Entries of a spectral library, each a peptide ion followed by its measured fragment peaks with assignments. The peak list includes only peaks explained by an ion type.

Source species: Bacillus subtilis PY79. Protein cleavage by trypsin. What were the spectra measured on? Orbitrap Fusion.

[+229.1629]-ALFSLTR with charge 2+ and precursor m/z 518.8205
{1036.638, 100} "parent"
{761.479, 10} "b5"
{743.468, 5} "b5-H2O"
{736.438, 8} "y6"
{733.484, 5} "a5"
{648.395, 34} "b4"
{630.384, 13} "b4-H2O"
{623.354, 5} "y5"
{620.399, 4} "a4"
{561.362, 29} "b3"
{533.367, 3} "a3"
{476.284, 2} "y4"
{414.293, 13} "b2"
{386.298, 3} "a2"
{301.208, 11} "b1"
{276.167, 2} "y2"
{273.213, 6} "a1"
{259.141, 7} "y2-NH3"
{230.171, 41} "whole tag"
{175.119, 19} "y1"
{158.093, 5} "y1-NH3"
{120.081, 6} "imm. F"
Assignment confidence: 0.99